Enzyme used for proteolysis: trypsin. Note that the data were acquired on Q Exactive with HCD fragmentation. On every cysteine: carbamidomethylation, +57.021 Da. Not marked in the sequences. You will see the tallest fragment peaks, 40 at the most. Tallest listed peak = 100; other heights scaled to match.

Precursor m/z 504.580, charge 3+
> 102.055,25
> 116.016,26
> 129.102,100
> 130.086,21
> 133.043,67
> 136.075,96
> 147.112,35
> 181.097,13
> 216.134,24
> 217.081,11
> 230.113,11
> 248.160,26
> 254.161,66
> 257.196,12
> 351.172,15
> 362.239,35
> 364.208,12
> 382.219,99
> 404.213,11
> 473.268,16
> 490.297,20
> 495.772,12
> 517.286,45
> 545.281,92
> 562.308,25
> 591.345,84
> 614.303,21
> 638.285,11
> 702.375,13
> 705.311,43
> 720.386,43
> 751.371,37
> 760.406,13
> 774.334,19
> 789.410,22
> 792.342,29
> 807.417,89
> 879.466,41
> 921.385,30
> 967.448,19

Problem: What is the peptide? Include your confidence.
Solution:
* RPQYCSETQSKK | secure, 99%

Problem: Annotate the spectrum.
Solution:
147.112,y1
362.239,y3
490.297,y4
591.345,y5
720.386,y6
807.417,y7
404.213,y7^2+
967.448,y8
254.161,b2
382.219,b3
545.281,b4
705.311,b5
792.342,b6
921.385,b7
129.102,y1-18
130.086,y1-17
257.196,y2-18
473.268,y4-17
702.375,y6-18
789.410,y7-18
364.208,b3-18
774.334,b6-18
517.286,a4
216.134,SK internal
217.081,SE internal
230.113,TQ internal
102.055,imm. E
133.043,imm. C(cam)
136.075,imm. Y

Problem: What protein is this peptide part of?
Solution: Myopalladin (MYPN, Q86TC9), residues 137 to 148.

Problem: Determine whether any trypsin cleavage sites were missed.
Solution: 1, namely after K11.

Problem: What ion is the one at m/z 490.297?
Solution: m/z: 490.297 | Ion: y4 | Description: the last 4 residues (QSKK), charge 1+

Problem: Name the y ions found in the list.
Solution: y1, y3, y4, y5, y6, y7 and y8.